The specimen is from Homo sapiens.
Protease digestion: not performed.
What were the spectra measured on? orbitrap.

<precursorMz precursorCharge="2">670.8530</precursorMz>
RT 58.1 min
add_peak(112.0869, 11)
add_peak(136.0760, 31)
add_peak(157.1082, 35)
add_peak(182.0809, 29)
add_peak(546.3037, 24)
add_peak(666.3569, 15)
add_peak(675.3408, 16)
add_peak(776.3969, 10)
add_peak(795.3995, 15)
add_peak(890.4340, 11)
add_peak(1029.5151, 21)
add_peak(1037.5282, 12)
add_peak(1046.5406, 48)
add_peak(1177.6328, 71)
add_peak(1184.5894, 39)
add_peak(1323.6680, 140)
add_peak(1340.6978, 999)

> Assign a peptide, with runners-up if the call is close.
- RFLEETNRLY, probability 99%

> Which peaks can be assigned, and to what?
y1 182.0809, y5 666.3569, y6 795.3995, y8 1037.5282, y9 1184.5894, b4 546.3037, b5 675.3408, b6 776.3969, b7 890.4340, b8 1046.5406, b8-NH3 1029.5151, p 1340.6978, Imm-R-NH3 112.0869, Imm-Y 136.0760

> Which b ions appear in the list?
b4, b5, b6, b7 and b8.

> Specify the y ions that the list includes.
y1, y5, y6, y8 and y9.